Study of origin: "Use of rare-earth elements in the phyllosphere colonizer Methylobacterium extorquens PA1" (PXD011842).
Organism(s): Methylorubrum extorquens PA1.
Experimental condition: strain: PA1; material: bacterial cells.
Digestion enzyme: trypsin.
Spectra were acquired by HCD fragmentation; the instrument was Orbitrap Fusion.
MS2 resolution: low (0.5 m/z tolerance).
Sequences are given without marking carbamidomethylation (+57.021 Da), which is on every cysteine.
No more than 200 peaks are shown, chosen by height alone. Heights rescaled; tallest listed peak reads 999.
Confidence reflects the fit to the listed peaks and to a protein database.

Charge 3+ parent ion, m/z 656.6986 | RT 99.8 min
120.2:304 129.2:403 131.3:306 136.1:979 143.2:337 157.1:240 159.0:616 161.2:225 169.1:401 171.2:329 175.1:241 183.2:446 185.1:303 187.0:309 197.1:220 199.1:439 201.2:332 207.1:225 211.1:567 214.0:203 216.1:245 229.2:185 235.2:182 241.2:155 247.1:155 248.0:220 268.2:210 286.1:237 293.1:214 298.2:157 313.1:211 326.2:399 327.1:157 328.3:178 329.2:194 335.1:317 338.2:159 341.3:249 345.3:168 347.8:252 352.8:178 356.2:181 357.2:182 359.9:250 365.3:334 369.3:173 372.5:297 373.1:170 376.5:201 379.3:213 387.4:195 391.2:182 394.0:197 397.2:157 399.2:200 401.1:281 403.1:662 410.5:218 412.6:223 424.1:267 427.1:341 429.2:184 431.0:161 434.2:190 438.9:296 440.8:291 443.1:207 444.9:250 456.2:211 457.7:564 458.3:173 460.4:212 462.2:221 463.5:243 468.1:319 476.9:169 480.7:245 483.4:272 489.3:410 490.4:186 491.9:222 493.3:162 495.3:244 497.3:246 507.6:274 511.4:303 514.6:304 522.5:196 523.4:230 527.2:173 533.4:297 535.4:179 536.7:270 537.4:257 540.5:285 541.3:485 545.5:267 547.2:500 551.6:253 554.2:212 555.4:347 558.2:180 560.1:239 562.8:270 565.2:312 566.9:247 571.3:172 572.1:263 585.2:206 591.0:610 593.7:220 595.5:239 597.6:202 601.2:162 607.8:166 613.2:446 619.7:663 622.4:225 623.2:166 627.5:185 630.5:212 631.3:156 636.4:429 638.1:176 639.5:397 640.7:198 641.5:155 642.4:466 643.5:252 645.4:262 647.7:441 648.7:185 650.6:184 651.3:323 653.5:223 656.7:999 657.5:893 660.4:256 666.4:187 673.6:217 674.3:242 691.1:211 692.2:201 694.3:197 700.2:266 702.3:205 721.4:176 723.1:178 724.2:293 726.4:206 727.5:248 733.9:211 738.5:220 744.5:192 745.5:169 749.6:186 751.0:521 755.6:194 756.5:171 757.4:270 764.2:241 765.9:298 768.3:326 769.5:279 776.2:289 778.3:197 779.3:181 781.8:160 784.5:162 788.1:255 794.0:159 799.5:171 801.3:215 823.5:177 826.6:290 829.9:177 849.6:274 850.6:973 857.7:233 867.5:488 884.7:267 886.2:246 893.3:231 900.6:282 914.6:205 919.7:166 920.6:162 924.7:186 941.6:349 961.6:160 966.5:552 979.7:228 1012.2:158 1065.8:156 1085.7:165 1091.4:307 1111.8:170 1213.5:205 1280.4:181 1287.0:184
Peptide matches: {"IPLDFSALGLDALTLSGHK": "90%"}
Modifications: none; Chemical formula: C90H146N22O27; Theoretical neutral mass: 1967.0728 Da; Precursor mass error: +0.6 ppm; Share of listed intensity explained: 10%; Cleavages seen: 9 of 18; Protein match: Cysteine desulfurase (TK0001_1506, A0A2N9AL78); Protein positions: 188-206
Peak labels:
imm(F) 120.2
a2 183.2
b2 211.1
y3 341.3
b9^2+ 457.7
b10^2+ 514.6
y5 541.3
y12^2+ 613.2
y6 642.4
y6 M+1 643.5
b7 744.5
y7 755.6
y8 826.6
b9 914.6
y9 941.6
b12 1213.5